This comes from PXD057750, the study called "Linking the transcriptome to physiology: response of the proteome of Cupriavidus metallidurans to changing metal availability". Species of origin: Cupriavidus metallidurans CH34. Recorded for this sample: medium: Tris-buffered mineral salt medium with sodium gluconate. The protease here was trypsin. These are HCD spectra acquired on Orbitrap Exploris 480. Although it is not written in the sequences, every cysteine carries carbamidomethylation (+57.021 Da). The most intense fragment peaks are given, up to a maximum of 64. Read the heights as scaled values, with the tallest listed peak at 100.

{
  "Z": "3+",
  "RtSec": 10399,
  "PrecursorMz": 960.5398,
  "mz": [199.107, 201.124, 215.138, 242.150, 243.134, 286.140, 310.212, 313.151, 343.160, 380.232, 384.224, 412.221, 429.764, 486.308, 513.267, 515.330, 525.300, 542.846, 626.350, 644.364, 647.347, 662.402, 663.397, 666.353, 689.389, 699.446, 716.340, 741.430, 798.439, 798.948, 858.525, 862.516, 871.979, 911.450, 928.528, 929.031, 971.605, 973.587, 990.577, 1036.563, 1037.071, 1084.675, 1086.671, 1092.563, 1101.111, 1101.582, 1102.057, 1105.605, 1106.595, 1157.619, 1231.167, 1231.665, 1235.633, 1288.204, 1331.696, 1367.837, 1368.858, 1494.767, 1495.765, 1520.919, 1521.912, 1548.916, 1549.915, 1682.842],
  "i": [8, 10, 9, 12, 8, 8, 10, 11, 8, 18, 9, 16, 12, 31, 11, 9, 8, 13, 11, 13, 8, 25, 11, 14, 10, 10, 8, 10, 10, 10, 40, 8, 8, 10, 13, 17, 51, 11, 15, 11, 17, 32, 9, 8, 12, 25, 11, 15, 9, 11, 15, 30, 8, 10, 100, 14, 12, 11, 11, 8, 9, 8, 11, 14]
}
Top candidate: (-17.03)-QRLPALPVLILSTYPEDQYAINLIR
Est. probability: 0.99
Modifications: cyclisation to pyroglutamate on the N-terminus | Calculated mass: 2878.5957 Da | Matched intensity: 60% | Backbone bonds with an ion: 13 of 24 | From protein: Response regulator, NarL-family (Rmet_0090, Q1LSA0) | Residues: 71-95 | Order taken from the database: Q1-L6, S12-T13, P15-E16, A20-I21, N22-R25
Fragment matches: y11 1331.696, b9 971.605, b8 858.525, b10 1084.675, b9²⁺ 486.308, b22-NH3²⁺ 1231.665, b6 662.402, b7²⁺ 380.232, b22-H2O²⁺ 1231.167, y9 1105.605, y8 990.577, b13-H2O 1367.837, y11²⁺ 666.353, y14 1682.842, b10²⁺ 542.846, b8²⁺ 429.764, y19-NH3²⁺ 1101.111, y12+i 1495.765, b14+i 1549.915, y12 1494.767, internal-LS 201.124, internal-LPV 310.212, b23-NH3²⁺ 1288.204, y6 699.446, a14+i 1521.912, y4 515.330, a14 1520.919, y7 862.516, b14 1548.916